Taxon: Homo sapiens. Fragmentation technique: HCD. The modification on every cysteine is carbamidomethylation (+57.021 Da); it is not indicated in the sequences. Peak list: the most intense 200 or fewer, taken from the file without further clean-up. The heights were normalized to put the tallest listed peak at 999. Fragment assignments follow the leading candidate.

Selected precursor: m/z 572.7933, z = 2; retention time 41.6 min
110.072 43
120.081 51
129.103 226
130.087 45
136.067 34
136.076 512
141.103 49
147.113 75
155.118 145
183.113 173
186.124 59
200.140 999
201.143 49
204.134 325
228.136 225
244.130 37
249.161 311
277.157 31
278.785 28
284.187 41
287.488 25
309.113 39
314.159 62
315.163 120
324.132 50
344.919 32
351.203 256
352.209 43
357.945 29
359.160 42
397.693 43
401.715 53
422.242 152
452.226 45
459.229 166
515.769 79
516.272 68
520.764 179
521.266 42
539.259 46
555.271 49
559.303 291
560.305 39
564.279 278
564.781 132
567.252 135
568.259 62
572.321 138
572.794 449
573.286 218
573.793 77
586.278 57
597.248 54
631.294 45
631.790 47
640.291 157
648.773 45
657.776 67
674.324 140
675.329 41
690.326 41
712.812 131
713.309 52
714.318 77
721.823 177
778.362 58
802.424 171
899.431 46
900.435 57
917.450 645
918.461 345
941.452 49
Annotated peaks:
147.11,y1 +K
204.13,y2 +G
351.20,y3 +F
422.24,y4 +A
559.30,y5 +H
674.32,y6 +D
802.42,y7 +K
401.72,y7²⁺
917.45,y8 +D
459.23,y8²⁺
515.77,y9²⁺ +I
228.14,b2 +NI
586.28,b5 +DKD
397.69,b7²⁺ +HA
941.45,b8 +F
129.10,y1-H2O
130.09,y1-NH3
186.12,y2-H2O
899.43,y8-H2O
900.44,y8-NH3
200.14,a2
315.16,a3
564.28,prec-NH3²⁺
572.79,prec²⁺
244.13,int. DK
324.13,int. DHA
359.16,int. DKD
452.23,int. KDHA
110.07,Imm-H
120.08,Imm-F
201.14,a2 M+1
352.21,y3 M+1
516.27,y9²⁺ M+1
560.31,y5 M+1
564.78,prec-NH3²⁺ M+1
675.33,y6 M+1
918.46,y8 M+1
First choice: NIDKDHAFGK
P(correct): 99%
PTMs: none
Calculated mass: 1143.5673 Da
Precursor error: +4.2 ppm
Organism: Homo sapiens
Neutral mass: 1143.572 Da